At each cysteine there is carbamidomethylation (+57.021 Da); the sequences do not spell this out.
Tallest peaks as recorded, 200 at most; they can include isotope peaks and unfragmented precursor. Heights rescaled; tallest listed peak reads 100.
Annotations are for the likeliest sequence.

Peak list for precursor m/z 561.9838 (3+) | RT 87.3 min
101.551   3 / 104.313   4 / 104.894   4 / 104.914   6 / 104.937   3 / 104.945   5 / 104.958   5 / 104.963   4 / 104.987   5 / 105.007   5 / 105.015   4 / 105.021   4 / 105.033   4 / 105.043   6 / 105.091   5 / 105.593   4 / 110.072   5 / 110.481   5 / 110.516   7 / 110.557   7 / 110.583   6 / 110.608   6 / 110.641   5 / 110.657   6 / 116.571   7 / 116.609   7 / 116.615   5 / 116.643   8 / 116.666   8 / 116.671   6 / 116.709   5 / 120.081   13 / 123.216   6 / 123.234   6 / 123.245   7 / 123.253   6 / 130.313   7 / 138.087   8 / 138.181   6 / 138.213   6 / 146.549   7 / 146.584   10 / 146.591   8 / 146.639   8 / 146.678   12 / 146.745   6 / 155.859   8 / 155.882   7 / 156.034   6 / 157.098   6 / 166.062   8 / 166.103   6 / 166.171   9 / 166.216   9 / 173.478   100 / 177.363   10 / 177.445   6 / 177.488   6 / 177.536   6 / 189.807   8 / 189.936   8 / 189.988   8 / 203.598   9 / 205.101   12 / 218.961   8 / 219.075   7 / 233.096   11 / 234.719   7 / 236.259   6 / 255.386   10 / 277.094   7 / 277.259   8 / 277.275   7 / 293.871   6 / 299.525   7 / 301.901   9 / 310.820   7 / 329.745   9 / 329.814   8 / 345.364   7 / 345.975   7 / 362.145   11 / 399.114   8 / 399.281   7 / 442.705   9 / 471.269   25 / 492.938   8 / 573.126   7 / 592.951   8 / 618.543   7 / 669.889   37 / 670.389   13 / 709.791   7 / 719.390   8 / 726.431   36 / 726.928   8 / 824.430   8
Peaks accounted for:
| m/z | ion |
|---|---|
| 471.27 | y4 |
| 669.89 | y12^2 |
| 726.43 | y13^2 |
| 233.10 | b2 |
| 205.10 | a2 |
| 120.08 | imm(F) |
| 670.39 | y12^2 iso1 |
| 726.93 | y13^2 iso1 |
First choice: TMLPRPTVAFVPQAR
Probability: 0.60
Other candidates: none found

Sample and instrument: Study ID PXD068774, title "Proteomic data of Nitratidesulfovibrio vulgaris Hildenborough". The sample was taken from Nitratidesulfovibrio vulgaris str. Hildenborough. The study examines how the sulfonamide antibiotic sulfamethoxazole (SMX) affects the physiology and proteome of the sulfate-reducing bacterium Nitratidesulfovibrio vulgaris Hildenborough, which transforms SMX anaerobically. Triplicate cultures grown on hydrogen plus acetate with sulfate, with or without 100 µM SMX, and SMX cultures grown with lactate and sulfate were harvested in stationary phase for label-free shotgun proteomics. Cleavage enzyme: trypsin. Recorded with HCD fragmentation (instrument: Orbitrap Fusion).